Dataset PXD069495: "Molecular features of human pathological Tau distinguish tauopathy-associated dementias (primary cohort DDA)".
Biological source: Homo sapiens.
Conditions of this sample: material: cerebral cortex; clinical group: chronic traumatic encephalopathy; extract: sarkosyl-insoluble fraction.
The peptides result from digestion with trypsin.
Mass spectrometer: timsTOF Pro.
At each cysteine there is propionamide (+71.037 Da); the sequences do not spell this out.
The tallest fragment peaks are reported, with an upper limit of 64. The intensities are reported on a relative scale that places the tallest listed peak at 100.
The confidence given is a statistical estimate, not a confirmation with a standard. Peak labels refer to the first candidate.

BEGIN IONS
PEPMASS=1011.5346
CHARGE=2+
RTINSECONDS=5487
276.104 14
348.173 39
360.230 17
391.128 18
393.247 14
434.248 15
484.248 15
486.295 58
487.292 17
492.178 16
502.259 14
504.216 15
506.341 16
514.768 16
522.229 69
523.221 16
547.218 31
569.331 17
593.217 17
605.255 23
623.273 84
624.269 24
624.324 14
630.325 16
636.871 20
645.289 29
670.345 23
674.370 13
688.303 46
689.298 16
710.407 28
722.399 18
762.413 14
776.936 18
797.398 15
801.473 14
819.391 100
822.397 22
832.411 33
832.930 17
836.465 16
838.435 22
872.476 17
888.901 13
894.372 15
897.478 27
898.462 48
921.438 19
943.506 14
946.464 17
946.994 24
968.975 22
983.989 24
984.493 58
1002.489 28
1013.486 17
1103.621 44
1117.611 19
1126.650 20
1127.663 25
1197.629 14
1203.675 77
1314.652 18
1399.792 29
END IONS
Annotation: 348.173 -> y3; 522.229 -> y4; 623.273 -> y5; 819.391 -> y7; 897.478 -> y17++; 484.248 -> b5; 710.407 -> b7; 1203.675 -> b12; 1399.792 -> b14; 504.216 -> y4-H2O; 605.255 -> y5-H2O; 391.128 -> internal CTD; 492.178 -> internal TCTD; 688.303 -> internal PVTCTD
Best match: DLGPTLLVHGVTPVTCTDL
Est. probability: 0.90
Lower-ranked matches: -
Mods: only the fixed ones; Chemical formula: C89H148N22O29S; Mass error: +2.1 ppm; Matched intensity: 36%; Species: Homo sapiens; Measured neutral mass: 2021.055 Da; Order not fixed by the main ion series: D1-L2, G3-T5, V8-T12, P13-V14, T17-L19